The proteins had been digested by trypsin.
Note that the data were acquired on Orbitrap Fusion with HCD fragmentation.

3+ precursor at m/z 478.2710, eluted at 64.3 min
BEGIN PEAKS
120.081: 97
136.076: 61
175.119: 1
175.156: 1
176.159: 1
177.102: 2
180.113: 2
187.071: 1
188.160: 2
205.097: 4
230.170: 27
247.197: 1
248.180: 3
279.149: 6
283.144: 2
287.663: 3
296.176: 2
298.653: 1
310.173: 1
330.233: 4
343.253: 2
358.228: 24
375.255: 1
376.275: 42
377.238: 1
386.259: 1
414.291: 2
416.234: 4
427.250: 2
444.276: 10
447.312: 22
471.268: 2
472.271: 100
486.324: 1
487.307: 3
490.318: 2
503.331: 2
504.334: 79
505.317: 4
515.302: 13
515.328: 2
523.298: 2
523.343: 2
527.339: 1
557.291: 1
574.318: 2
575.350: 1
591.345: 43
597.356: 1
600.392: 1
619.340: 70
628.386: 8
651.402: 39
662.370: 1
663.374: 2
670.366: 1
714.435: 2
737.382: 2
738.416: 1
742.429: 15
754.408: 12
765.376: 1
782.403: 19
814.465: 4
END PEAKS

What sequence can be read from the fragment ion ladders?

For precursor m/z 478.2710 and charge 3+: neutral mass 1431.791 Da.

y series | from C-terminus | start H2O + H+ (19.018):
y1 376.275: +357.257 = K(+229.16)
y2 447.312: +71.037 = A
y3 504.334: +57.022 = G
y4 651.402: +147.068 = F
y5 814.465: +163.063 = Y
The last y ion falls 618.33 short of MH+, which corresponds to unidentified residues

b ladder, starting at 1.007 for a proton, read from the N-terminus:
b1 358.228: +357.221 = Q with the terminal +229.16
b2 472.271: +114.043 = N
b3 619.340: +147.069 = F
b4 782.403: +163.063 = Y

Matched to (tmt)-QNFYFGAK(tmt), 1431.792 Da calc.

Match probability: 0.99
Annotation:
120.081,imm(F)
136.076,imm(Y)
177.102,int(FG-CO)
205.097,int(FG)
230.170,cleaved tag
330.233,a1
358.228,b1
376.275,y1
444.276,a2
447.312,y2
472.271,b2
486.324,y3-H2O
487.307,y3-NH3
504.334,y3
591.345,a3
619.340,b3
651.402,y4
754.408,a4
765.376,b4-NH3
782.403,b4
814.465,y5